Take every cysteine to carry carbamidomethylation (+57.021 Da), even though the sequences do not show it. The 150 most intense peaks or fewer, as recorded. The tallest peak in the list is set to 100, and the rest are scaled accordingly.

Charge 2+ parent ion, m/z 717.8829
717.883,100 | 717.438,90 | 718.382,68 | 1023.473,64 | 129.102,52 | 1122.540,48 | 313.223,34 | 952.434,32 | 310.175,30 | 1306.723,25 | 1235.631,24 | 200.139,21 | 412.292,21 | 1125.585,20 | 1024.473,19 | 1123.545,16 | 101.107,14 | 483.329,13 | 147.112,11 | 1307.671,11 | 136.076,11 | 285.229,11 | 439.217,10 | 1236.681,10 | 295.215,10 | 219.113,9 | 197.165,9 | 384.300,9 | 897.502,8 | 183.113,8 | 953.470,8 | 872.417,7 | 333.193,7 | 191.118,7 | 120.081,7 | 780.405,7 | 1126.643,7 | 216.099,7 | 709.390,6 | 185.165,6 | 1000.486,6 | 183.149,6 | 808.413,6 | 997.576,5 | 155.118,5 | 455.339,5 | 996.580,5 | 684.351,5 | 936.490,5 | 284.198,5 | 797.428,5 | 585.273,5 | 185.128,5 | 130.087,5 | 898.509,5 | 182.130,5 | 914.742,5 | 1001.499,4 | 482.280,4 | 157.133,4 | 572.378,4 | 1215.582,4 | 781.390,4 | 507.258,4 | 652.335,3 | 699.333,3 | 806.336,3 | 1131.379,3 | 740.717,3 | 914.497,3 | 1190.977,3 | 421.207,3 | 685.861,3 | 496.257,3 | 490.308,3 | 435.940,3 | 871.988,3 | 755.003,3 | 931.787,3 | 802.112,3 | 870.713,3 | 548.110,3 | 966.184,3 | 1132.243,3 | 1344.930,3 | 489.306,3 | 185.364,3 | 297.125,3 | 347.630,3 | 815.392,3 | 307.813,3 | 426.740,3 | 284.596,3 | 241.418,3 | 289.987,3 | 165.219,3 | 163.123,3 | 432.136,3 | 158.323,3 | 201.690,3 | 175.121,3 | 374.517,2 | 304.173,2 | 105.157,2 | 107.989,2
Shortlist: {"KAIVAGDQNVEYK": "99%"}
Modifications: none
Elemental formula: C63H103N17O21
Calculated monoisotopic mass: 1433.7514 Da
Precursor error: -0.1 ppm
Species: Homo sapiens
Measured neutral mass: 1433.751 Da
Order not shown by the fragments: K1-A2, G6-Q8, N9-V10
Fragment assignments:
y1: 147.112
y2: 310.175
y3: 439.217
y5: 652.335
y8: 952.434
y9: 1023.473
y10: 1122.540
y11: 1235.631
b2: 200.139
b3: 313.223
b4: 412.292
b5: 483.329
b11: 1125.585
y1-H2O: 129.102
y1-NH3: 130.087
y3-H2O: 421.207
b2-H2O: 182.130
b2-NH3: 183.113
b3-H2O: 295.215
a1: 101.107
a3: 285.229
p 2+: 717.883
internal-AI-CO: 157.133
internal-AI: 185.128
internal-AIV: 284.198
imm. Y: 136.076
p 2+ isotope: 718.382
y9 isotope: 1024.473
y10 isotope: 1123.545

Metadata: Organism of origin: Homo sapiens. MS2 fragmentation method: HCD.